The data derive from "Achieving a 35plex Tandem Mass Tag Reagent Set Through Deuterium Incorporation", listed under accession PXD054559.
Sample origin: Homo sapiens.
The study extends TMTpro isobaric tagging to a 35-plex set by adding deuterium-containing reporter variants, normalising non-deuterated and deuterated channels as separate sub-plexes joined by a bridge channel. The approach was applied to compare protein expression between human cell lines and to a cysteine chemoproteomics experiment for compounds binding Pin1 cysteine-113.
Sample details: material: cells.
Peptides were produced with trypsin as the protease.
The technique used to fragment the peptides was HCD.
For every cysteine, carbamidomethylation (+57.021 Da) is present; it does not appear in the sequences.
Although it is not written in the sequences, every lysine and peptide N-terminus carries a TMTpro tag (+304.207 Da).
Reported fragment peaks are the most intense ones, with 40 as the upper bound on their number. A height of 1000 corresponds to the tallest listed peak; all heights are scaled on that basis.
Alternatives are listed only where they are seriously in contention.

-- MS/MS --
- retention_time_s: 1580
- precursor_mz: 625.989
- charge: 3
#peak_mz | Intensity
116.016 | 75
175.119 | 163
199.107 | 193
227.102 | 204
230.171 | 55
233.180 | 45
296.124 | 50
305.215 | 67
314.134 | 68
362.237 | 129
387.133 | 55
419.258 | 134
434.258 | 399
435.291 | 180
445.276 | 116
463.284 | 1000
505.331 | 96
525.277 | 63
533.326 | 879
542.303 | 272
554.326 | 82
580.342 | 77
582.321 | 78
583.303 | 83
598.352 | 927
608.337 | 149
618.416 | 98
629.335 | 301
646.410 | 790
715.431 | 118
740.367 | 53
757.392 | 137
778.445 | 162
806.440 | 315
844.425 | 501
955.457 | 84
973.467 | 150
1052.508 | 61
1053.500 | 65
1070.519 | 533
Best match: EVLCPESQSPNGVR [0.99]
Theoretical neutral mass: 1874.9481 Da | Bond coverage: 10 of 13 | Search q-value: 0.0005 | Taxon: Homo sapiens | Measured neutral mass: 1874.945 Da
Ions assigned:
b2 533.326
b3 646.410
y10 1070.519
y8 844.425
b1 434.258
b4 806.440
y6 629.335
y5 542.303
PE internal 227.102
PE-CO internal 199.107
y1 175.119
a4 778.445
y9 973.467
y7 757.392
a3 618.416
a2 505.331
y9-H2O 955.457
PES internal 314.134
intact tag 305.215
y10-NH3 1053.500
y5-NH3 525.277
y10-H2O 1052.508
CPE internal 387.133
y7-NH3 740.367
PES-H2O internal 296.124